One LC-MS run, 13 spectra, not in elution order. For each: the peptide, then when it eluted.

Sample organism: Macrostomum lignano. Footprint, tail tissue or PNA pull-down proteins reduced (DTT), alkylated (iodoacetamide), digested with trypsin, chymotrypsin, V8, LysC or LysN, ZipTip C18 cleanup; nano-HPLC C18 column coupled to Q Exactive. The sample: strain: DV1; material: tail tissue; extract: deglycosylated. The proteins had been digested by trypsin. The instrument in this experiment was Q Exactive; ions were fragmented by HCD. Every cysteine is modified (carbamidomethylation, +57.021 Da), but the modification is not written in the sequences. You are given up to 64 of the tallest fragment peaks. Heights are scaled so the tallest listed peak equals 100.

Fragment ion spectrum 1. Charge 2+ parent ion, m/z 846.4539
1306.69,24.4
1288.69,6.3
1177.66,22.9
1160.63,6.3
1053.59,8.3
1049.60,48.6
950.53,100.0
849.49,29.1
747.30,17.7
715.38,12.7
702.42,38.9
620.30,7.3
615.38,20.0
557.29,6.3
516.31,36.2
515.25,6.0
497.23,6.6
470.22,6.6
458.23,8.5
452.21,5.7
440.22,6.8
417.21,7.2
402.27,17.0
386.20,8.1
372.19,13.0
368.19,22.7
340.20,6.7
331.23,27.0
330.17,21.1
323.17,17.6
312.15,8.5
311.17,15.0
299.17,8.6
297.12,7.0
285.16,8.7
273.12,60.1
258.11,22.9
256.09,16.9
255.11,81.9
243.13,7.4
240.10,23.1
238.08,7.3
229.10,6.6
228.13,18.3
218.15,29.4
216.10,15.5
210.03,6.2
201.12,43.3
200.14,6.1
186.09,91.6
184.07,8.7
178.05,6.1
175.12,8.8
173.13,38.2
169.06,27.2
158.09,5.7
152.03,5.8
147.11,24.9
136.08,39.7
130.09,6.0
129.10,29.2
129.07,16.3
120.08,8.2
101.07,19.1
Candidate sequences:
  GQSLEQVTFSVNALAK	confident, 99%
Interpreted peaks: {"immonium Q": 101.07, "immonium F": 120.08, "y(1)-H2O": 129.10, "y(1)-NH3": 130.09, "y(1)": 147.11, "a(2)": 158.09, "b(2)-NH3": 169.06, "b(2)": 186.09, "y(2)-H2O": 200.14, "y(2)-NH3": 201.12, "internal-QS": 216.10, "y(2)": 218.15, "internal-QV": 228.13, "internal-EQ-H2O": 240.10, "internal-LE": 243.13, "b(3)-H2O": 255.11, "b(3)-NH3": 256.09, "internal-EQ": 258.11, "b(3)": 273.12, "internal-VNA": 285.16, "internal-NAL": 299.17, "internal-SLE-H2O": 312.15, "internal-SLE": 330.17, "y(3)": 331.23, "b(4)-H2O": 368.19, "internal-SVNA": 372.19, "b(4)": 386.20, "y(4)": 402.27, "internal-QSLE": 458.23, "b(5)-H2O": 497.23, "b(5)": 515.25, "y(5)": 516.31, "y(6)": 615.38, "y(7)": 702.42, "y(8)": 849.49, "y(9)": 950.53, "y(10)": 1049.60, "y(11)-NH3": 1160.63, "y(11)": 1177.66, "y(12)-H2O": 1288.69, "y(12)": 1306.69}
Recorded at 47.9 min

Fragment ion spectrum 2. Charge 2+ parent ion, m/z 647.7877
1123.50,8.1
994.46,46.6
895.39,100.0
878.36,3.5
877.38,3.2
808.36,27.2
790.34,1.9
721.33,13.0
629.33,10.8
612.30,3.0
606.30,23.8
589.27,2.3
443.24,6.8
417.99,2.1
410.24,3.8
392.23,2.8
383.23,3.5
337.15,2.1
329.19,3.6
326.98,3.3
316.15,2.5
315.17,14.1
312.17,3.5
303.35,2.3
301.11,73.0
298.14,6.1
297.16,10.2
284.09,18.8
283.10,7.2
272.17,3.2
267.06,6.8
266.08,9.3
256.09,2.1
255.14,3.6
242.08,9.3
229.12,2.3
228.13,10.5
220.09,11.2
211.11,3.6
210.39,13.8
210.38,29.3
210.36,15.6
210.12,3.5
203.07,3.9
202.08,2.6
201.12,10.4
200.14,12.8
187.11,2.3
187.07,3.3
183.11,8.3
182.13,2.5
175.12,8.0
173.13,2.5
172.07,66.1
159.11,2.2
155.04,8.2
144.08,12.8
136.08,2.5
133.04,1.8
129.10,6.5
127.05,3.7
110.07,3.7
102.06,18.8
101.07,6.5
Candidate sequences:
  NGEVSSDYNGPR	confident, 99%
Interpreted peaks: {"immonium E": 102.06, "immonium Y": 136.08, "a(2)": 144.08, "b(2)-NH3": 155.04, "internal-VS-CO": 159.11, "b(2)": 172.07, "y(1)": 175.12, "internal-GE": 187.07, "internal-VS": 187.11, "internal-EV-CO": 201.12, "internal-SD": 203.07, "internal-EV-H2O": 211.11, "internal-EV": 229.12, "y(2)-NH3": 255.14, "y(2)": 272.17, "b(3)-H2O": 283.10, "b(3)-NH3": 284.09, "internal-EVS-H2O": 298.14, "b(3)": 301.11, "y(3)-NH3": 312.17, "internal-EVS": 316.15, "y(3)": 329.19, "y(4)": 443.24, "y(5)-NH3": 589.27, "y(5)": 606.30, "y(6)": 721.33, "y(7)-H2O": 790.34, "y(7)": 808.36, "y(8)-H2O": 877.38, "y(8)-NH3": 878.36, "y(8)": 895.39, "y(9)": 994.46, "y(10)": 1123.50}
Recorded at 23.1 min

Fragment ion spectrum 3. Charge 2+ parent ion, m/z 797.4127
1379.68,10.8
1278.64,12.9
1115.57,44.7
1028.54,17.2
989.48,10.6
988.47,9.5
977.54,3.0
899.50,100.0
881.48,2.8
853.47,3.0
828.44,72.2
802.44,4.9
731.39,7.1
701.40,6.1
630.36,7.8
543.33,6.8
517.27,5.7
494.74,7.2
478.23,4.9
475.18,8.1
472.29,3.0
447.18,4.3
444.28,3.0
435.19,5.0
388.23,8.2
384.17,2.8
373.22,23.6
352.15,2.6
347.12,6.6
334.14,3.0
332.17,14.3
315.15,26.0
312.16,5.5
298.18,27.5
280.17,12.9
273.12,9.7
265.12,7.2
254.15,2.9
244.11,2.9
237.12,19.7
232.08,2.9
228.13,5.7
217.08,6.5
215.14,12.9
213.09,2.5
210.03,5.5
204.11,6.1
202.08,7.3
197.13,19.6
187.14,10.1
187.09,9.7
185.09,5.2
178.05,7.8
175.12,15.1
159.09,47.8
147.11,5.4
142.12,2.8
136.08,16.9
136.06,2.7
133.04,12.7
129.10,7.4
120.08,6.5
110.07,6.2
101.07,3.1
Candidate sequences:
  LTTYSEPTALENVR	confident, 99%
Interpreted peaks: {"immonium Y": 136.08, "y(1)": 175.12, "a(2)": 187.14, "b(2)-H2O": 197.13, "b(2)": 215.14, "internal-SE": 217.08, "internal-TY-CO": 237.12, "internal-TY": 265.12, "b(3)-H2O": 298.18, "internal-TYS-H2O": 334.14, "internal-TYS": 352.15, "y(3)": 388.23, "y(4)": 517.27, "y(5)": 630.36, "y(6)": 701.40, "y(7)": 802.44, "y(8)-H2O": 881.48, "y(8)": 899.50, "y(9)": 1028.54, "y(10)": 1115.57, "y(11)": 1278.64, "y(12)": 1379.68}
Recorded at 37.7 min

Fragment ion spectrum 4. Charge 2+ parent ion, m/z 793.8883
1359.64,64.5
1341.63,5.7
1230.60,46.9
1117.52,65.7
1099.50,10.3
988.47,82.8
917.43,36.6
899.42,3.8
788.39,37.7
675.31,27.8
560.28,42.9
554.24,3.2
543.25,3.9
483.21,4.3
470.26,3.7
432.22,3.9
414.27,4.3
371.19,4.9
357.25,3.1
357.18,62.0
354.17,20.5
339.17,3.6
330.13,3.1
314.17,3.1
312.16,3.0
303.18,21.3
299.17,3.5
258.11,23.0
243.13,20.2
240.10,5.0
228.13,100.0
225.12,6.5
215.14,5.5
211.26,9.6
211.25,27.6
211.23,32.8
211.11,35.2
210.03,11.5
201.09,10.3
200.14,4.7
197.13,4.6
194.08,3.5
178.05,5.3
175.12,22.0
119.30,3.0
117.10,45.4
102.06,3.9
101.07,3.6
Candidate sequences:
  VQELEAELDQEQR	confident, 99%
Interpreted peaks: {"immonium Q": 101.07, "immonium E": 102.06, "y(1)": 175.12, "a(2)": 200.14, "internal-EA": 201.09, "b(2)-NH3": 211.11, "internal-EL-CO": 215.14, "internal-EL-H2O": 225.12, "b(2)": 228.13, "internal-QE-H2O": 240.10, "internal-EL": 243.13, "internal-QE": 258.11, "y(2)": 303.18, "internal-LEA": 314.17, "internal-EAE": 330.13, "b(3)-H2O": 339.17, "b(3)": 357.18, "internal-QEL": 371.19, "y(3)": 432.22, "b(4)": 470.26, "y(4)-NH3": 543.25, "y(4)": 560.28, "y(5)": 675.31, "y(6)": 788.39, "y(7)-H2O": 899.42, "y(7)": 917.43, "y(8)": 988.47, "y(9)-H2O": 1099.50, "y(9)": 1117.52, "y(10)": 1230.60, "y(11)-H2O": 1341.63, "y(11)": 1359.64}
Recorded at 35.0 min

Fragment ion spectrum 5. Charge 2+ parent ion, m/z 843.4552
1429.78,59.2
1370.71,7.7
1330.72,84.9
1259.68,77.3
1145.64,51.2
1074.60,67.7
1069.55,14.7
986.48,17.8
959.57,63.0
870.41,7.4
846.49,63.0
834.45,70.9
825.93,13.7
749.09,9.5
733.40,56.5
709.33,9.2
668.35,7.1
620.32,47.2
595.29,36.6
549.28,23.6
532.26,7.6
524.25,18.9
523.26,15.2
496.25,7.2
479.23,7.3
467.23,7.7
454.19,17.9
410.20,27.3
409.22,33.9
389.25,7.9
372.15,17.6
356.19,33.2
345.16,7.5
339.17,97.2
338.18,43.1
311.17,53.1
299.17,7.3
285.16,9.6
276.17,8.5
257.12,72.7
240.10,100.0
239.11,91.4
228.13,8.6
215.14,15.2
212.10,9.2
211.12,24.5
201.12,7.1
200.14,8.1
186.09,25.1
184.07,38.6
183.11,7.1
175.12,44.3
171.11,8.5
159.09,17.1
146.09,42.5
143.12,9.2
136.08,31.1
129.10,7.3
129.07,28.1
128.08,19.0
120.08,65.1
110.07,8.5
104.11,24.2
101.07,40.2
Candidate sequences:
  QQVANADIILACLTR	confident, 99%
Interpreted peaks: {"a(1)": 101.07, "internal-VA-CO": 143.12, "internal-VA": 171.11, "y(1)": 175.12, "internal-AN": 186.09, "internal-QV-CO": 200.14, "internal-LT": 215.14, "internal-QV": 228.13, "b(2)-H2O": 239.11, "b(2)-NH3": 240.10, "b(2)": 257.12, "y(2)": 276.17, "internal-VAN": 285.16, "internal-QVA": 299.17, "b(3)-H2O": 338.18, "b(3)-NH3": 339.17, "internal-LAC": 345.16, "b(3)": 356.19, "internal-ANAD": 372.15, "y(3)": 389.25, "b(4)-H2O": 409.22, "b(4)-NH3": 410.20, "b(5)-H2O": 523.26, "b(5)-NH3": 524.25, "y(4)-NH3": 532.26, "y(4)": 549.28, "b(6)-NH3": 595.29, "y(5)": 620.32, "b(7)-H2O": 709.33, "y(6)": 733.40, "p-H2O++": 834.45, "y(7)": 846.49, "y(8)": 959.57, "y(9)": 1074.60, "y(10)": 1145.64, "y(11)": 1259.68, "y(12)": 1330.72, "y(13)": 1429.78}
Recorded at 53.9 min

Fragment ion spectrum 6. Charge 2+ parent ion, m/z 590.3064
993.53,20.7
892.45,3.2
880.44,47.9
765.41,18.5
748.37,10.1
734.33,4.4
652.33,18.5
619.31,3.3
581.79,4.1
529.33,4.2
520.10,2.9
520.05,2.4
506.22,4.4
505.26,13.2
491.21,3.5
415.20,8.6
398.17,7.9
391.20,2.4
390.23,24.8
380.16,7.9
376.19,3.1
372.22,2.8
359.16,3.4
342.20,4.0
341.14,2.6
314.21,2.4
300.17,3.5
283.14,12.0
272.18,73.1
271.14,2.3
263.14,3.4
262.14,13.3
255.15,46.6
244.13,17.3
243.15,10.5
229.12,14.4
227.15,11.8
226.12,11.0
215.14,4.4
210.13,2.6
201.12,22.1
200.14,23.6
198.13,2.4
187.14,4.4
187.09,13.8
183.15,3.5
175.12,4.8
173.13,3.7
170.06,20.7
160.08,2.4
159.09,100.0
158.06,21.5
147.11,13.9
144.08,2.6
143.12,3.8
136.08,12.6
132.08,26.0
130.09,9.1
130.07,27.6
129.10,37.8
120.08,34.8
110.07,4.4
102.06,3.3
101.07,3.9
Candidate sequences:
  WLDLFDKDK	confident, 99%
Interpreted peaks: {"immonium F": 120.08, "y(1)-H2O": 129.10, "y(1)-NH3": 130.09, "y(1)": 147.11, "immonium W": 159.09, "internal-LD-CO": 201.12, "internal-LD": 229.12, "y(2)-H2O": 244.13, "y(2)": 262.14, "a(2)": 272.18, "b(2)": 300.17, "internal-LDL": 342.20, "internal-DKD": 359.16, "y(3)-H2O": 372.22, "internal-DLF": 376.19, "y(3)": 390.23, "internal-FDK": 391.20, "b(3)": 415.20, "internal-DLFD": 491.21, "y(4)": 505.26, "internal-FDKD": 506.22, "p-NH3++": 581.79, "y(5)": 652.33, "y(6)": 765.41, "y(7)": 880.44, "y(8)": 993.53}
Recorded at 47.3 min

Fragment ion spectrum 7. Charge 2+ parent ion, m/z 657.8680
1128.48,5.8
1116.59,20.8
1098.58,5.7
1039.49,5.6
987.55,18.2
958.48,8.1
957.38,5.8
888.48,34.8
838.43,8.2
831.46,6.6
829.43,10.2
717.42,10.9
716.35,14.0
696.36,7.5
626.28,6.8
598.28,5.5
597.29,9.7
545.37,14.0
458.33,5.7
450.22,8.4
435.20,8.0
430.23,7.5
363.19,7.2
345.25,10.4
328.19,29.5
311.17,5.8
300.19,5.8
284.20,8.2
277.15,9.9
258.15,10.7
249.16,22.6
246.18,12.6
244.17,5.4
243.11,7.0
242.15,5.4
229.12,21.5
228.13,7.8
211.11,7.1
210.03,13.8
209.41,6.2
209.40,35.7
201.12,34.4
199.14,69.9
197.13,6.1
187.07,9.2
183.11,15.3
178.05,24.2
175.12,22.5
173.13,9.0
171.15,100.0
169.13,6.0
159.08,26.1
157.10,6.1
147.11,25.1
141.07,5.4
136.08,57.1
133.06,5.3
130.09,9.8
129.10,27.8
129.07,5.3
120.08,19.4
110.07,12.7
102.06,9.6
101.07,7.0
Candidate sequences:
  VVEVGNGDSLVVK	confident, 99%
Interpreted peaks: {"immonium E": 102.06, "y(1)-H2O": 129.10, "y(1)-NH3": 130.09, "y(1)": 147.11, "a(2)": 171.15, "b(2)": 199.14, "y(2)": 246.18, "a(3)": 300.19, "b(3)": 328.19, "y(3)": 345.25, "y(4)": 458.33, "y(5)": 545.37, "y(7)": 717.42, "y(8)": 831.46, "y(9)": 888.48, "y(10)": 987.55, "y(11)-H2O": 1098.58, "y(11)": 1116.59}
Recorded at 34.7 min

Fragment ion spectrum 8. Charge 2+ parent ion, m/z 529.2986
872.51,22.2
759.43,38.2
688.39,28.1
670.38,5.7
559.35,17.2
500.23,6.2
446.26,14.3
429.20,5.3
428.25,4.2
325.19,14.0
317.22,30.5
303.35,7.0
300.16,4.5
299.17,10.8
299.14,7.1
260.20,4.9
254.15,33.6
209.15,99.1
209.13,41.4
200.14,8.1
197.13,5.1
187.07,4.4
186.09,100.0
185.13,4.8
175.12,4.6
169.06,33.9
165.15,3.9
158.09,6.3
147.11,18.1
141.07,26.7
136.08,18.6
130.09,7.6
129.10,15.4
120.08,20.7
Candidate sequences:
  ANLAELEGIK	confident, 99%
Interpreted peaks: {"y(1)-H2O": 129.10, "y(1)-NH3": 130.09, "y(1)": 147.11, "a(2)": 158.09, "b(2)-NH3": 169.06, "internal-LA": 185.13, "b(2)": 186.09, "internal-EG": 187.07, "y(2)": 260.20, "b(3)": 299.17, "internal-LEG": 300.16, "y(3)": 317.22, "y(4)-H2O": 428.25, "internal-ELEG": 429.20, "y(4)": 446.26, "y(5)": 559.35, "y(6)-H2O": 670.38, "y(6)": 688.39, "y(7)": 759.43, "y(8)": 872.51}
Recorded at 38.7 min

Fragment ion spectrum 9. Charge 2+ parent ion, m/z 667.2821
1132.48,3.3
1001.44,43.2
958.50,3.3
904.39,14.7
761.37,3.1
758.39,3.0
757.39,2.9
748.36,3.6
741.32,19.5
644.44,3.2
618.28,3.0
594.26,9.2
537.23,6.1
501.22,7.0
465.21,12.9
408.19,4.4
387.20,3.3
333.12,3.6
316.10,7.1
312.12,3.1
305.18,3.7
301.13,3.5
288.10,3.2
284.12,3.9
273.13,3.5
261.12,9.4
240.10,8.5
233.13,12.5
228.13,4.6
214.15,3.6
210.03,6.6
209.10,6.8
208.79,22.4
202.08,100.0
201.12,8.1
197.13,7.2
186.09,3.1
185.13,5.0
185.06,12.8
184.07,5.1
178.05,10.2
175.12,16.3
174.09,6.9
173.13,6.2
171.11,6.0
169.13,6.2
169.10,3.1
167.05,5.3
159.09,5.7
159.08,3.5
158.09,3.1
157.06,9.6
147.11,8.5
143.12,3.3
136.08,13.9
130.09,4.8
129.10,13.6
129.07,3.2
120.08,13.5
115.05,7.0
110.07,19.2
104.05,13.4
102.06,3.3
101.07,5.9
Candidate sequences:
  SNMPYFECSAK	confident, 99%
Interpreted peaks: {"immonium E": 102.06, "immonium M": 104.05, "immonium F": 120.08, "y(1)-H2O": 129.10, "y(1)-NH3": 130.09, "immonium Y": 136.08, "y(1)": 147.11, "internal-SA": 159.08, "a(2)": 174.09, "b(2)-H2O": 184.07, "b(2)-NH3": 185.06, "y(2)-NH3": 201.12, "b(2)": 202.08, "internal-PY-CO": 233.13, "internal-PY": 261.12, "y(3)": 305.18, "b(3)-NH3": 316.10, "b(3)": 333.12, "internal-PYF": 408.19, "y(4)": 465.21, "y(8)++": 501.22, "internal-PYFE": 537.23, "y(5)": 594.26, "y(6)": 741.32, "y(7)": 904.39, "y(8)": 1001.44, "y(9)": 1132.48}
Recorded at 35.2 min

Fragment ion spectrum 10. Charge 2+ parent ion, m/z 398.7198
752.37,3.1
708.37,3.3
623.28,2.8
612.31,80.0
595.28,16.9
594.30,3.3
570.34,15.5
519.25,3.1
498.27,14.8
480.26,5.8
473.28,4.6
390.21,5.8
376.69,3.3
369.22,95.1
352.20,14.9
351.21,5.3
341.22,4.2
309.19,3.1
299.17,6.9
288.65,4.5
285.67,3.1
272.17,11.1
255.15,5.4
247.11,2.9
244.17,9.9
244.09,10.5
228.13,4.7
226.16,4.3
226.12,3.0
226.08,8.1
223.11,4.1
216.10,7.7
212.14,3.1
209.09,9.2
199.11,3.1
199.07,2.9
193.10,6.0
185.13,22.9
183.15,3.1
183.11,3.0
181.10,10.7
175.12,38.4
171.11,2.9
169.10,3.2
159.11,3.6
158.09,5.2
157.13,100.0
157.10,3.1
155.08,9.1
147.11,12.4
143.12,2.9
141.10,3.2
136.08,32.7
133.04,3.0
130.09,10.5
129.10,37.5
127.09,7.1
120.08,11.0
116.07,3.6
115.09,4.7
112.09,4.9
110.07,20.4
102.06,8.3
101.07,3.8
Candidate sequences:
  ALNEPPR	confident, 99%
Interpreted peaks: {"immonium E": 102.06, "immonium R-NH3": 112.09, "a(2)": 157.13, "y(1)-NH3": 158.09, "y(1)": 175.12, "b(2)": 185.13, "internal-NE-CO": 216.10, "internal-NE-H2O": 226.08, "internal-LN": 228.13, "internal-NE": 244.09, "y(2)-NH3": 255.15, "y(2)": 272.17, "b(3)": 299.17, "y(3)-H2O": 351.21, "y(3)-NH3": 352.20, "y(3)": 369.22, "p-NH3++": 390.21, "y(4)-H2O": 480.26, "y(4)": 498.27, "y(5)-H2O": 594.30, "y(5)-NH3": 595.28, "y(5)": 612.31, "y(6)-NH3": 708.37}
Recorded at 19.2 min

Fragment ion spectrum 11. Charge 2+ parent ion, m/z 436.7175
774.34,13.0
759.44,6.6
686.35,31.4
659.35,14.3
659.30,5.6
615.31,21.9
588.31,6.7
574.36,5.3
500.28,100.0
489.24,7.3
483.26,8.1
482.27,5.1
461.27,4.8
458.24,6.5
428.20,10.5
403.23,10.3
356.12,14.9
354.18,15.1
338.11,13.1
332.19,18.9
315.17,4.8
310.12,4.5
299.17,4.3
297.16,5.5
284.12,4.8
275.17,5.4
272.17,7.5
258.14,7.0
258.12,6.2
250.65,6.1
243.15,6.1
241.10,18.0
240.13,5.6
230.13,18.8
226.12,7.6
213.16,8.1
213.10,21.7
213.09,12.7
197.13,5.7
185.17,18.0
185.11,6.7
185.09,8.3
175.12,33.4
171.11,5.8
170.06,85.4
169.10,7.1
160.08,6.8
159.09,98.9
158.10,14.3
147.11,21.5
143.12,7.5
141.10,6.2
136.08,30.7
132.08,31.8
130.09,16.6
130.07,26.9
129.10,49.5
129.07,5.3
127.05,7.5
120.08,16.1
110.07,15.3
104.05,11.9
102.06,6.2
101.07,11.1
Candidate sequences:
  WADPAGQK	confident, 99%
Interpreted peaks: {"immonium Q": 101.07, "y(1)-H2O": 129.10, "y(1)-NH3": 130.09, "y(1)": 147.11, "immonium W": 159.09, "internal-PAG": 226.12, "a(2)": 230.13, "y(5)++": 250.65, "b(2)": 258.12, "y(2)-NH3": 258.14, "y(2)": 275.17, "internal-ADP": 284.12, "y(3)-NH3": 315.17, "y(3)": 332.19, "internal-PAGQ": 354.18, "y(4)": 403.23, "p-NH3++": 428.20, "y(5)-NH3": 483.26, "y(5)": 500.28, "y(6)": 615.31, "y(7)": 686.35}
Recorded at 23.3 min

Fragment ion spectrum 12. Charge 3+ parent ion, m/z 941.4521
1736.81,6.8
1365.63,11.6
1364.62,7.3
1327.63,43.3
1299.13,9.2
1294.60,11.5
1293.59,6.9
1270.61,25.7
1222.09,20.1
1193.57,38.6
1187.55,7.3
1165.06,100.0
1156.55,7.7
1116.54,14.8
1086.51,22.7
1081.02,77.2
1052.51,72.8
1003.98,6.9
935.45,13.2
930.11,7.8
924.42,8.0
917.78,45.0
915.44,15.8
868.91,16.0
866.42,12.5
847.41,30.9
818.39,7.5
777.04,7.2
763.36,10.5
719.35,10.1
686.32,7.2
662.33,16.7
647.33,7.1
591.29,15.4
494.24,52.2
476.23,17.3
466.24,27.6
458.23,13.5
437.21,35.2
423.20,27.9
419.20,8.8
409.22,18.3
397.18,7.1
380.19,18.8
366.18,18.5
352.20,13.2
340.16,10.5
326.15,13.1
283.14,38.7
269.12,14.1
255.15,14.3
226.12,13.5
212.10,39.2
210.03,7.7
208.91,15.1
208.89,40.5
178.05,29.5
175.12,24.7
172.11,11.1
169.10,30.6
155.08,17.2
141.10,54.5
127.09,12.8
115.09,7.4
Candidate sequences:
  APGGPGGPAGPGGRPGGPGPSTGGGPGGGGPGGFGR	confident, 98%
Interpreted peaks: {"internal-PG-CO": 127.09, "a(2)": 141.10, "internal-PG": 155.08, "b(2)": 169.10, "y(1)": 175.12, "internal-PGG": 212.10, "b(3)": 226.12, "a(4)": 255.15, "internal-GGPG": 269.12, "b(4)": 283.14, "internal-PGGGG": 326.15, "a(5)": 352.20, "internal-PGGPG": 366.18, "b(5)": 380.19, "a(6)": 409.22, "b(6)-H2O": 419.20, "internal-PGGPGG": 423.20, "b(6)": 437.21, "y(11)++": 458.23, "a(7)": 466.24, "b(7)-H2O": 476.23, "b(7)": 494.24, "b(8)": 591.29, "y(7)": 647.33, "b(9)": 662.33, "y(17)++": 686.32, "b(10)": 719.35, "y(19)++": 763.36, "y(10)": 818.39, "y(33)+++": 866.42, "y(11)": 915.44, "y(35)+++": 917.78, "p-H2O+++": 935.45, "y(25)++": 1003.98, "y(26)++": 1052.51, "y(27)++": 1081.02, "y(14)": 1086.51, "y(28)++": 1116.54, "b(31)-H2O++": 1156.55, "y(29)++": 1165.06, "y(15)": 1187.55, "y(30)++": 1193.57, "y(31)++": 1222.09, "y(32)++": 1270.61, "y(33)++": 1299.13, "y(34)++": 1327.63, "y(22)": 1736.81}
Recorded at 28.9 min

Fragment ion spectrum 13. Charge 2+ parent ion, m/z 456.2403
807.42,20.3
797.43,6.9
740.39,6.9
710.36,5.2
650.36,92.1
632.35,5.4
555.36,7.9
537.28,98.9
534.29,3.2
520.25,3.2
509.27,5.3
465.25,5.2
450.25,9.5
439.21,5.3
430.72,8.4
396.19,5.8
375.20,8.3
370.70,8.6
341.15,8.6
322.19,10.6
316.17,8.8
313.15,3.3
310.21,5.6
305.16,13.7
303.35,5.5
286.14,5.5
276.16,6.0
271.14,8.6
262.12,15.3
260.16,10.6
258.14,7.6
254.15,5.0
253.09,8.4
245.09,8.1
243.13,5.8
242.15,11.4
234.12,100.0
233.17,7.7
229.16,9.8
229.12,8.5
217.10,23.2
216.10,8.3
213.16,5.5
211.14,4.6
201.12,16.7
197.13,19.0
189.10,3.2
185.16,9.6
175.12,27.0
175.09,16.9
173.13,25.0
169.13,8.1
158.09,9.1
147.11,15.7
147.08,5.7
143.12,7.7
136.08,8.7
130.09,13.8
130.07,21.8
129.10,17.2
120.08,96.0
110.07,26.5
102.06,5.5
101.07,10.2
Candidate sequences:
  NFLSQFR	confident, 99%
Interpreted peaks: {"immonium Q": 101.07, "immonium F": 120.08, "y(1)-NH3": 158.09, "internal-LS-CO": 173.13, "y(1)": 175.12, "internal-LS": 201.12, "internal-SQ": 216.10, "a(2)": 234.12, "b(2)-NH3": 245.09, "b(2)": 262.12, "y(2)-NH3": 305.16, "y(2)": 322.19, "b(3)": 375.20, "y(3)": 450.25, "y(4)-NH3": 520.25, "y(4)": 537.28, "y(5)-H2O": 632.35, "y(5)": 650.36, "y(6)": 797.43}
Recorded at 44.1 min